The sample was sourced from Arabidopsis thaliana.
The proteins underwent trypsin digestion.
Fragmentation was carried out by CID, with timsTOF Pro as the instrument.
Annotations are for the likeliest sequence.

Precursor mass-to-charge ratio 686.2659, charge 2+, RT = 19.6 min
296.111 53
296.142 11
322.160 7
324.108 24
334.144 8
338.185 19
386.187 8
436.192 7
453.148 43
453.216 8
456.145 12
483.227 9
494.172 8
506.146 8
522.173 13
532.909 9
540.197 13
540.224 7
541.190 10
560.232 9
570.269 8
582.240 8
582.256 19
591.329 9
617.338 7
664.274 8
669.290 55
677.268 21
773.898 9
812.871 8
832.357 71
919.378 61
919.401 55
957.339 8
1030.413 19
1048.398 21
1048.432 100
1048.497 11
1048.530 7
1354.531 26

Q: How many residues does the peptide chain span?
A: 10 residues long.

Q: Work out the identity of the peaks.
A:
  338.185 y2 +YR
  453.216 y3 +D
  582.256 y4 +E
  669.290 y5 +S
  832.357 y6 +Y
  1048.432 y8 +ES
  453.148 b3 +C(+57.02)YE
  1030.413 y8-H2O
  522.173 b4-H2O
  296.111 a2
  677.268 precursor-H2O^2

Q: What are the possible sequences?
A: C(+57.02)YESYSEDYR
Match probability: 99%
Not ruled out: none in contention

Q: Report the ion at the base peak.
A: What appears at m/z 1048.432 is y8, namely the last 8 residues (ESYSEDYR), charge 1+.